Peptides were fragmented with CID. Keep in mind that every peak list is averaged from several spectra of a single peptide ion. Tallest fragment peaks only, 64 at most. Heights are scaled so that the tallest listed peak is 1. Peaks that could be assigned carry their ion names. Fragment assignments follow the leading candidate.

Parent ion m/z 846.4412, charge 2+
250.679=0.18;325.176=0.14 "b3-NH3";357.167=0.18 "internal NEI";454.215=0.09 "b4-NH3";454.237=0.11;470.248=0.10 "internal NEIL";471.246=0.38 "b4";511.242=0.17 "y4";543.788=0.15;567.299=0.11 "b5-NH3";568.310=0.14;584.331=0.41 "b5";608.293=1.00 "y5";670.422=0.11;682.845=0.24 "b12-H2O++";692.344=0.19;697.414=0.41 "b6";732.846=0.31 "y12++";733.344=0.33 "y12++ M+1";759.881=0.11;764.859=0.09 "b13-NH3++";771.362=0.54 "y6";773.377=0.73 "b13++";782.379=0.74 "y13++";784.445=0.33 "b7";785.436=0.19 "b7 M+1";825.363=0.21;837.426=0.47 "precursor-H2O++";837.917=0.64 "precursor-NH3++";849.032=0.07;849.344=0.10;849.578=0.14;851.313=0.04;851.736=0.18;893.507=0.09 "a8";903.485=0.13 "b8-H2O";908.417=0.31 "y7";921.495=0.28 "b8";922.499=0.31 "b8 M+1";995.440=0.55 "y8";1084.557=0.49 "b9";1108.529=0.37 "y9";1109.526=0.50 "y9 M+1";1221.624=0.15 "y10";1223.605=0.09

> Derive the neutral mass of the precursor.
1690.868 Da = 2 × (m/z − 1.00728).

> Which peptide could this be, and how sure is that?
KVNEILSHYPSNYK
Certainty: very strong, 99%